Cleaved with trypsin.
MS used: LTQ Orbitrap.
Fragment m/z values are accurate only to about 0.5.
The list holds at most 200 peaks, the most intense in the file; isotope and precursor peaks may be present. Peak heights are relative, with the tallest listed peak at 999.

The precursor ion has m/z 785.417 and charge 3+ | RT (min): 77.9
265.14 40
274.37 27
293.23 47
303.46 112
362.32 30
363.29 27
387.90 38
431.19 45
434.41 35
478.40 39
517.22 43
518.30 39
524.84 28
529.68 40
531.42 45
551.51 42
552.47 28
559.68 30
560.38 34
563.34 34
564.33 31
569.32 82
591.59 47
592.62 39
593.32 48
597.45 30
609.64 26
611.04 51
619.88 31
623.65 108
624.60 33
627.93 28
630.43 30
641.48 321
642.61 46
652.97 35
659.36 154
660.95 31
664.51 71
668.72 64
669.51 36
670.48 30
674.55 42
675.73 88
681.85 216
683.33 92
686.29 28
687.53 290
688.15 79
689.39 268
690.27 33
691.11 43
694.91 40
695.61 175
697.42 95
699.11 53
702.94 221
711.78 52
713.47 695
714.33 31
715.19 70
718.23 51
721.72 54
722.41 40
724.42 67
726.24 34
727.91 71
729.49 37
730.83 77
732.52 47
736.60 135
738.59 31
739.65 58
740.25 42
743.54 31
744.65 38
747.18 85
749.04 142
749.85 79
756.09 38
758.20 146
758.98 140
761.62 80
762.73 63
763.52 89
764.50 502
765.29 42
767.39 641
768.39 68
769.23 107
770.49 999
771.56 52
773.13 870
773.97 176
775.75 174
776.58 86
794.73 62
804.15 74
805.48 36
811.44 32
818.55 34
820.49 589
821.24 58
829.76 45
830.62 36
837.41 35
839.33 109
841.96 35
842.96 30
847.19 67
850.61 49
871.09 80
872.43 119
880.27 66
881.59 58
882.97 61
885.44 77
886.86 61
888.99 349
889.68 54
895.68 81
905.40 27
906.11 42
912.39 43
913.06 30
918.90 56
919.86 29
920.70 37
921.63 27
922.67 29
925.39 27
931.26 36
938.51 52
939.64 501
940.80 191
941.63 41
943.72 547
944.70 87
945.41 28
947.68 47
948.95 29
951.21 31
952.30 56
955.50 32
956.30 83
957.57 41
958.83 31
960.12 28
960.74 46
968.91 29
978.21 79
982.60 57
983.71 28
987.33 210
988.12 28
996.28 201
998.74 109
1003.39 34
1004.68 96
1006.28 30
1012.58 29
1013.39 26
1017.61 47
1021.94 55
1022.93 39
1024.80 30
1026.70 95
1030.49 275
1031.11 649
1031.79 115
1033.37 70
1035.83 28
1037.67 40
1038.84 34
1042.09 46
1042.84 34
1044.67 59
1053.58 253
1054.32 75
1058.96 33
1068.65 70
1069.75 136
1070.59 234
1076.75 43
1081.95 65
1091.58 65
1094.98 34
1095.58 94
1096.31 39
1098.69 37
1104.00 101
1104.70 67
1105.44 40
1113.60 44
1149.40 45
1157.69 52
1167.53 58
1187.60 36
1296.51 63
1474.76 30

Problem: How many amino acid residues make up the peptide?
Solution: Residues: 20.

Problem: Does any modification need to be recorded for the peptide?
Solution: Nope.

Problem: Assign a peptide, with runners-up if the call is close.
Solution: FTDLTHPELIETQGLQIDRK - 99%

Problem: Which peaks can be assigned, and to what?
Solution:
y2	303.46
y4	531.42
y5	659.36
b6-H2O	697.42
y18+++	702.94
y19+++	736.60
y14++	820.49
y15++	888.99
y16++	939.64
y8	957.57
y17++	996.28
b18++	1026.70
y18++	1053.58
y19++	1104.00
b10	1167.53
y10	1187.60